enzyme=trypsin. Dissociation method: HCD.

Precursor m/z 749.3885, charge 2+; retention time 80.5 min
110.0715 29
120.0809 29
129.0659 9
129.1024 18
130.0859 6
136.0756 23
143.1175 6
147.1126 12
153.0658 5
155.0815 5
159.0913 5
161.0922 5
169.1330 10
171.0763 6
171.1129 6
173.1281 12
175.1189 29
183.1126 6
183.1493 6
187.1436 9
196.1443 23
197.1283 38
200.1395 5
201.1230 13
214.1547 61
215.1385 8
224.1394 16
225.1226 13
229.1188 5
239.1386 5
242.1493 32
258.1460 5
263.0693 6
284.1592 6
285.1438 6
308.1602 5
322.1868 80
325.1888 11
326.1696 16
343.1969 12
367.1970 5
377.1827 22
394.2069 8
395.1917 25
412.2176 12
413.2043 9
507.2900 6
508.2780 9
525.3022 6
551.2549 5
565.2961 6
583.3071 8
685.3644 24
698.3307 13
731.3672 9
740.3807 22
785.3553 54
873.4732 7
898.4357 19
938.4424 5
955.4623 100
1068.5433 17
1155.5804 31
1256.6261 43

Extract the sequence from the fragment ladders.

The uncharged mass of the precursor at m/z 749.3885 (2+) is 1496.762 Da.

Beginning at water plus a proton (19.018), read the y ions from the C-terminus:
y1 175.1189: +156.1011 = R
y2 322.1868: +147.0679 = F
y4 551.2549: +229.0681 = tentatively D + N, order unknown
y5 698.3307: +147.0758 = F
y6 785.3553: +87.0246 = S
y7 898.4357: +113.0804 = L/I
y8 955.4623: +57.0266 = G
y9 1068.5433: +113.0810 = L/I
y10 1155.5804: +87.0371 = S
y11 1256.6261: +101.0457 = T
From the last y ion to the intact peptide (MH+): 241.14 = tentatively L/I + Q, order unknown

We read the b series from the N-terminus, starting from a proton (1.007):
b2 242.1493: +241.1420 = tentatively L/I + Q, order unknown
b3 343.1969: +101.0476 = T

These singly charged ions give only part of the sequence: <241.1420>TSLGLSF<229.0681>FR. L = Leu or Ile.

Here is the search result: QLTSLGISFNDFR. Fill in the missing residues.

241.1420: QL, 241.143 by calculation
229.0681: ND, 229.070 by calculation
Its calculated mass is 1496.762 Da, and the precursor gives 1496.762.

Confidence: confident
Ion assignments: 175.1189 = y1; 322.1868 = y2; 551.2549 = y4; 698.3307 = y5; 785.3553 = y6; 898.4357 = y7; 955.4623 = y8; 1068.5433 = y9; 1155.5804 = y10; 1256.6261 = y11; 685.3644 = y12(2+); 242.1493 = b2; 343.1969 = b3; 938.4424 = y8-NH3; 224.1394 = b2-H2O; 225.1226 = b2-NH3; 325.1888 = b3-H2O; 326.1696 = b3-NH3; 412.2176 = b4-H2O; 413.2043 = b4-NH3; 525.3022 = b5-H2O; 583.3071 = b6-NH3; 214.1547 = a2; 740.3807 = p-H2O(2+); 143.1175 = int. LG-CO; 171.1129 = int. LG; 173.1281 = int. SL-CO; 183.1126 = int. SL-H2O; 187.1436 = int. LT-CO; 197.1283 = int. LT-H2O; 201.1230 = int. SL; 215.1385 = int. LT; 258.1460 = int. SLG; 120.0809 = immonium F